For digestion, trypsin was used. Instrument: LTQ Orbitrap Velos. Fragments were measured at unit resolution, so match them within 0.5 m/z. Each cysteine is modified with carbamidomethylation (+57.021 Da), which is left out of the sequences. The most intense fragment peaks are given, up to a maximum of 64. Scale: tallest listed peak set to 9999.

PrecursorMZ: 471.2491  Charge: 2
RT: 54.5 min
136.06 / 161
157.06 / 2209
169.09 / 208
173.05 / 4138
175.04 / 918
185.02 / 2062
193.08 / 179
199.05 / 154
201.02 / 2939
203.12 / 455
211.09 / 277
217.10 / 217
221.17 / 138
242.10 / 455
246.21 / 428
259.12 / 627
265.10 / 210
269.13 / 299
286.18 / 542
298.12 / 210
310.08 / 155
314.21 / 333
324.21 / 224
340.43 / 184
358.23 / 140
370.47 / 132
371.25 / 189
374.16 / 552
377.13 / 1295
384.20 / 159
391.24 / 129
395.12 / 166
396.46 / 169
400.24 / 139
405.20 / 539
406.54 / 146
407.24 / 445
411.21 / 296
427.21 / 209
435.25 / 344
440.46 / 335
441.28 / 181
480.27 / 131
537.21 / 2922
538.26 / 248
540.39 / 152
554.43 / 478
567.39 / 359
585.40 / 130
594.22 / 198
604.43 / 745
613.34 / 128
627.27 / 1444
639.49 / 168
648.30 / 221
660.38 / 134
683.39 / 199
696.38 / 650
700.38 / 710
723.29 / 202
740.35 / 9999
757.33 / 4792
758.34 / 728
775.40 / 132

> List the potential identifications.
ALGYYQAR
P(correct): 0.99

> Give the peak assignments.
y1 175.04 | y2 246.21 | y3 374.16 | y4 537.21 | y4 2+ 269.13 | y5 700.38 | y6 757.33 | b2 185.02 | b3 242.10 | b4 405.20 | b6 696.38 | y6-NH3 740.35 | a4 377.13 | a2 or y1-H2O 157.06 | y4 13C 538.26 | y6 13C 758.34

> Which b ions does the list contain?
b2, b3, b4 and b6.